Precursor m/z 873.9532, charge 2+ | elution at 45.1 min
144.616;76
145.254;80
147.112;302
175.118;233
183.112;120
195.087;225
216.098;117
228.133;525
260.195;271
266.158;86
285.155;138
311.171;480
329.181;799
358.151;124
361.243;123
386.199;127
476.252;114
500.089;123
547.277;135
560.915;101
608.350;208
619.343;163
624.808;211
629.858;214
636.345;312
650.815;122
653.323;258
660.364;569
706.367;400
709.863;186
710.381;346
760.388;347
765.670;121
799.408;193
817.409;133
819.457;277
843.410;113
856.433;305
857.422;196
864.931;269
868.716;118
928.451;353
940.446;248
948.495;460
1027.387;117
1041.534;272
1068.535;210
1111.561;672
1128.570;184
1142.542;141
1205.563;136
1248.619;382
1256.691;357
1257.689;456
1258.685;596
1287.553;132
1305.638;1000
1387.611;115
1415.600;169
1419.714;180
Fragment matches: y1 = 147.112, int GH = 195.087, int NT = 216.098, b2 = 228.133, y2 = 260.195, b3-H2O = 311.171, b3 = 329.181, int GHY = 358.151, y3 = 361.243, y10-H2O²⁺ = 547.277, a6 = 608.350, y6 = 619.343, y11²⁺ = 624.808, b6 = 636.345, y12²⁺ = 653.323, y7 = 706.367, y13²⁺ = 709.863, y14²⁺ = 760.388, b7 = 799.408, y15²⁺ = 817.409, y8 = 819.457, b8 = 928.451, y9 = 948.495, b9 = 1041.534, y10 = 1111.561, b10 = 1128.570, y11 = 1248.619, y12 = 1305.638
Best match: LNTIGHYEISNGSTIK
Confidence in the match: very high
Modified residues: none
Formula: C76H123N21O26
Calculated mass: 1745.8948 Da
Intensity explained: 59%
Backbone bonds with an ion: 13 of 15
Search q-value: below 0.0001
Protein: Plexin-C1 (PLXNC1, O60486)
Residues: 1286-1301
Taxon: Homo sapiens

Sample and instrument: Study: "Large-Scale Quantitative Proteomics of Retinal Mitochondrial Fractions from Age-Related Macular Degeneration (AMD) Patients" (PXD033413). Source species: Homo sapiens. The sample: material: retinal pigment epithelium, organelle-enriched fraction; clinical group: early AMD (Minnesota Grading System stage 2). Enzyme used for proteolysis: trypsin. The mass spectrometer was Orbitrap Fusion Lumos.